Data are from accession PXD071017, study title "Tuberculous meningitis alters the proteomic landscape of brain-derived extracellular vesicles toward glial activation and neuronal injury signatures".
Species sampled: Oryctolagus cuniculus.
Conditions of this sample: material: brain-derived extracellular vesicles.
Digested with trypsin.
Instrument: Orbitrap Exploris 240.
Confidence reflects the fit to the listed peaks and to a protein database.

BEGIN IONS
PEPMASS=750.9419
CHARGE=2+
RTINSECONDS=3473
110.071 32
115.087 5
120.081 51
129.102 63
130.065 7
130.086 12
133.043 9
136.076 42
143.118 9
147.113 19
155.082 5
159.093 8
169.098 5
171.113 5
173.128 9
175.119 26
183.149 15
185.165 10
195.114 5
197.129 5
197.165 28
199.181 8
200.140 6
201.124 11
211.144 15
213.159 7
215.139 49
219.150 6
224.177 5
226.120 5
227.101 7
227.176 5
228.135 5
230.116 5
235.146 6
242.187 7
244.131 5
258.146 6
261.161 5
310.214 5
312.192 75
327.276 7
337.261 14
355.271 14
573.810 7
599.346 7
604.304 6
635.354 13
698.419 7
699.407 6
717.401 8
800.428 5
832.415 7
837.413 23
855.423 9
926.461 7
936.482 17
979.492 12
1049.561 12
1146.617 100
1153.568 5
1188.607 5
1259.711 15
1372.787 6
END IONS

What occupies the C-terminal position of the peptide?
Arginine [R].

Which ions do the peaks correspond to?
175.119 (y1 +R); 635.354 (y5); 837.413 (y7 +SD); 936.482 (y8 +V); 1049.561 (y9 +L); 1146.617 (y10 +P); 573.810 (y10^2); 1259.711 (y11 +L); 1372.787 (y12 +L); 242.187 (b2 +KL); 355.271 (b3 +L); 224.177 (b2-18); 337.261 (b3-18); 327.276 (a3); 310.214 (internal PLV); 120.081 (imm F)

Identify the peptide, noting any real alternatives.
KLLPLVSDEAFIR
Certainty: 0.99
Could also be: none found

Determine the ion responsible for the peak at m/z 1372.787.
The peak at m/z 1372.787 comes from y12, that is, the last 12 residues (LLPLVSDEAFIR), charge 1+.